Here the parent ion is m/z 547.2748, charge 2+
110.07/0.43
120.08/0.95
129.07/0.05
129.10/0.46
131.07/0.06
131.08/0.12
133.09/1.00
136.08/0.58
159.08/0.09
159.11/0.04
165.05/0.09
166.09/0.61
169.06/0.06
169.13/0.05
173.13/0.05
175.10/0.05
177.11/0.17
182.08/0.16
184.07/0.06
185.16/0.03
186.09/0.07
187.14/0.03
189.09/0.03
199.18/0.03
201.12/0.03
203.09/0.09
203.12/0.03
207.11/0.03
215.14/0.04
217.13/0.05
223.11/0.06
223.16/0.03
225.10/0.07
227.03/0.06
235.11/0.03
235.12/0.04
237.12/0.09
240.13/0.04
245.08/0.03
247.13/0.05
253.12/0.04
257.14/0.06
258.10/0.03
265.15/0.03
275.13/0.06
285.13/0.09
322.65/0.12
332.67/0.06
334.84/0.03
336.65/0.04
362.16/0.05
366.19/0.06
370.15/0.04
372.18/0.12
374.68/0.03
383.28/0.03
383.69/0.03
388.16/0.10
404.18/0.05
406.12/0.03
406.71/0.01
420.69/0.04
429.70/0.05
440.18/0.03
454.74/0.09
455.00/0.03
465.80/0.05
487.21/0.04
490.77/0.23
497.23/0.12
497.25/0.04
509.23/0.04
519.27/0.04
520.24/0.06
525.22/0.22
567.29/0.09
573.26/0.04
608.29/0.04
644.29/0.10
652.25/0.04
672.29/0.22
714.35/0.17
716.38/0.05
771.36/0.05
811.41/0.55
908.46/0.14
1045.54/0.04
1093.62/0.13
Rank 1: GQPPFASRSF
Estimated confidence: confident, 99%
Theoretical neutral mass: 1092.5352 Da; Error: -0.2 ppm; Bond coverage: 6 of 9; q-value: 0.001; Precursor neutral mass: 1092.535 Da
Interpreted peaks: 120.08 [imm F]; 166.09 [y1+]; 169.06 [b2-NH3+]; 186.09 [b2+]; 235.11 [y2-H2O+]; 253.12 [y2+]; 454.74 [y8++]; 567.29 [y5+]; 714.35 [y6+]; 811.41 [y7+]; 908.46 [y8+]

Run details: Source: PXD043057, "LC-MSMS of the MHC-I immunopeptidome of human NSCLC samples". The sample was sourced from Homo sapiens. Experimental condition: material: lung tumor tissue; clinical group: non-small cell lung carcinoma; extract: MHC class I immunoprecipitation (W6/32), eluted peptides. The samples were not digested with a protease. Instrument | orbitrap.